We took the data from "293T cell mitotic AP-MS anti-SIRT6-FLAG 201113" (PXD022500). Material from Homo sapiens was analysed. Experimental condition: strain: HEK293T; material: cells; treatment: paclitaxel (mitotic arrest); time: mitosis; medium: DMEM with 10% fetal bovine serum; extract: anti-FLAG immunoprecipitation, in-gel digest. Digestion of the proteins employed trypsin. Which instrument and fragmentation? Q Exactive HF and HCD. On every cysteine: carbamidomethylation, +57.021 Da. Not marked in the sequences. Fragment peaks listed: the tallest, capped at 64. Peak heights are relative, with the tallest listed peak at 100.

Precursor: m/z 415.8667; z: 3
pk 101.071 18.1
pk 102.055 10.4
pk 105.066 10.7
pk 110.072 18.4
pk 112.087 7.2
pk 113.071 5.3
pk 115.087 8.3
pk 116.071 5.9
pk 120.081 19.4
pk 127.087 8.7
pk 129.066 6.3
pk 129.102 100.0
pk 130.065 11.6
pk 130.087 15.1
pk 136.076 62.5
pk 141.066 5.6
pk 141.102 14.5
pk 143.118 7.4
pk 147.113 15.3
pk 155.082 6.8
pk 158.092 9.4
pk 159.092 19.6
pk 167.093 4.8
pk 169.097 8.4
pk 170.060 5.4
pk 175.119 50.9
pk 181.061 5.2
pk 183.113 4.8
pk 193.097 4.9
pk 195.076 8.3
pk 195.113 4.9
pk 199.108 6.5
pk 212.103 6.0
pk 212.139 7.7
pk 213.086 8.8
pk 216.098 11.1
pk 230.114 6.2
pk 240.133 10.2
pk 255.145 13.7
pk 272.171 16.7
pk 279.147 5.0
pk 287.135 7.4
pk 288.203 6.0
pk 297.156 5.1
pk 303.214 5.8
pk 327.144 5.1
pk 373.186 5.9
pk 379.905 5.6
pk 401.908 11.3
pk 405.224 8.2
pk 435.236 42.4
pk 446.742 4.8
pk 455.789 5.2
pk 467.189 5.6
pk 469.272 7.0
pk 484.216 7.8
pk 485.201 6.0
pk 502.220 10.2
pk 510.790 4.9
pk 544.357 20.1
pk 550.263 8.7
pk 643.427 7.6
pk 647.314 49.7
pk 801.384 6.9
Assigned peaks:
y1 +R	175.119
y2 +P	272.171
y3 +Y	435.236
y4 +D	550.263
y5 +P	647.314
y7 +GP	801.384
b2 +SQ	216.098
b5 +TQG	502.220
y1-NH3	158.092
y2-NH3	255.145
b5-H2O	484.216
b5-NH3	485.201
internal-TQG	287.135
immonium Q	101.071
immonium R-NH3	112.087
immonium Y	136.076
Top hit: SQTQGPPDYPR, 98%
Mods: none
Formula: C53H80N16O19
Mass error: -0.2 ppm
Intensity explained: 40%
Bond coverage: 8 of 10
Protein match: Large ribosomal subunit protein mL49 (MRPL49, Q13405)
Location: 27-37
Species: Homo sapiens
Specificity: one end was not made by the enzyme
Order taken from the database: S1-Q2, T3-Q4